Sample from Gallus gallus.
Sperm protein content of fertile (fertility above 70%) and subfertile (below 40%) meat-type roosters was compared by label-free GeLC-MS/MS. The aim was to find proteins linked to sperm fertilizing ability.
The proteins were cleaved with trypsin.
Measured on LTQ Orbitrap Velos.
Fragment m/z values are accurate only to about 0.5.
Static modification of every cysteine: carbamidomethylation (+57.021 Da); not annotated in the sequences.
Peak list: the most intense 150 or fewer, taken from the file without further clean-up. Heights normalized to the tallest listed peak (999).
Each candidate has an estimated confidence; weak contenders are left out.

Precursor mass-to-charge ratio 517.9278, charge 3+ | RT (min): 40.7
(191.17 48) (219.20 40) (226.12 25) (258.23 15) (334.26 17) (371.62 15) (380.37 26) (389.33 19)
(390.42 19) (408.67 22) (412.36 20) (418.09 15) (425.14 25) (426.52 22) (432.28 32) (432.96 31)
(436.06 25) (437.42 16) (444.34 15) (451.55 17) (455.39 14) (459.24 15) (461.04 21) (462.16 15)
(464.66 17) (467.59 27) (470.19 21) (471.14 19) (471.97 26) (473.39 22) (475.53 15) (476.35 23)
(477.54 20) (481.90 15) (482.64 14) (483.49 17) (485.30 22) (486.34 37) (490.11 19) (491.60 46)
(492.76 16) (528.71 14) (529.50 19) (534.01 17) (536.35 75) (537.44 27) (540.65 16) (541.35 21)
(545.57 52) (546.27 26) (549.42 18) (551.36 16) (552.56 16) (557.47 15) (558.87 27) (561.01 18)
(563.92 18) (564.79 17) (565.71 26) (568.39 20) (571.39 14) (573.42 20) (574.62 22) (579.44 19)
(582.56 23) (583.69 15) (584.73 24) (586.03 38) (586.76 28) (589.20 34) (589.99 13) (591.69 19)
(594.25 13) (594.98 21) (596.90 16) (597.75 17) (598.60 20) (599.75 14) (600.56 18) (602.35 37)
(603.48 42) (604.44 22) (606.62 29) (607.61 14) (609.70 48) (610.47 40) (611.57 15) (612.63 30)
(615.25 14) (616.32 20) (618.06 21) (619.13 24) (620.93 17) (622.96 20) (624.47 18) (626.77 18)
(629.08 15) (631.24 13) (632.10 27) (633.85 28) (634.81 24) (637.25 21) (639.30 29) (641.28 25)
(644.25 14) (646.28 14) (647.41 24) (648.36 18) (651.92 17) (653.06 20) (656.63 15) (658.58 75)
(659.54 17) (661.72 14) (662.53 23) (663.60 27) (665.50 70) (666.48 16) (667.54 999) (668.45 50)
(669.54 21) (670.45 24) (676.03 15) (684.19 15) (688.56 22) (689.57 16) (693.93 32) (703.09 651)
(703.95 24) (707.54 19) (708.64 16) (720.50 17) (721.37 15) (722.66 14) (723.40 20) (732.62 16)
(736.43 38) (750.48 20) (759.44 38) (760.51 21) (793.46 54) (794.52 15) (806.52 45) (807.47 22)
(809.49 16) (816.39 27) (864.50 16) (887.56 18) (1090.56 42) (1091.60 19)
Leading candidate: FADKPEAGAEFIEK 0.99
Molecular formula: C71H106N16O23; Calculated mass: 1550.7617 Da; Matched intensity: 42%; Bonds covered: 6 of 13; Protein's organism: Gallus gallus; Measured neutral mass: 1550.762 Da
Peak annotations: 191.17 a2, 219.20 b2, 536.35 y4, 537.44 y4 M+1, 541.35 b5-H2O, 647.41 y5-H2O, 667.54 y12++, 703.09 y13++, 736.43 y6, 759.44 b7, 760.51 b7 M+1, 793.46 y7, 794.52 y7 M+1, 816.39 b8, 1090.56 y10, 1091.60 y10 M+1